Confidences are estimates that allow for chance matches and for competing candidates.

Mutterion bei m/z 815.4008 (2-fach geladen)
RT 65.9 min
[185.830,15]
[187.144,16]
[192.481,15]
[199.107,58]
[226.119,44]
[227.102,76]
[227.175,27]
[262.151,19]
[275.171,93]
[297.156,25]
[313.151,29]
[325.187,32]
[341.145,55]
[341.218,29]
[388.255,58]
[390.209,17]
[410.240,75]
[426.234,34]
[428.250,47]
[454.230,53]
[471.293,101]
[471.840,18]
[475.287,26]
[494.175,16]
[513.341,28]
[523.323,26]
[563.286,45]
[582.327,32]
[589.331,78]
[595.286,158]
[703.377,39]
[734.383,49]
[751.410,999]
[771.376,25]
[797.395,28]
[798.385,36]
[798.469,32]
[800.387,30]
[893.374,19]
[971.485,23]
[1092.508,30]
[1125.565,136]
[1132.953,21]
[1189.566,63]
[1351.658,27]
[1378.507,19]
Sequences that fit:
1) ITPEPGANM[+15.9949]AELQSR (0.90)
Modified residues: oxidation on M9
Formula: C67H112N20O25S
Theoretical neutral mass: 1628.7828 Da
Precursor error: +2.6 ppm
Matched intensity: 20%
Protein: S-adenosylmethionine synthase, archaeal-type (CT0540, Q8KEZ2)
Protein positions: 363-377
Taxon: Chlorobaculum tepidum
Measured neutral mass: 1628.787 Da
Residues the ladder does not order: I1-E4, G6-M9, A10-L12, S14-R15
Matched peaks: 187.144 a2 | 262.151 y2 | 390.209 y3 | 563.286 y11-CH4SO++ | 595.286 y11++ | 703.377 y6 | 971.485 y9-CH4SO | 1092.508 y10 | 1125.565 y11-CH4SO | 1189.566 y11 | 1351.658 y13-CH4SO

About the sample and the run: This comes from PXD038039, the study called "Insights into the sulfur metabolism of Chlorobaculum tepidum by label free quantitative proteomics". The biological material was derived from Chlorobaculum tepidum TLS. Recorded for this sample: material: whole cell lysate; time: 40 hours post incubation. Digestion protease: trypsin. Fragmentation used: HCD.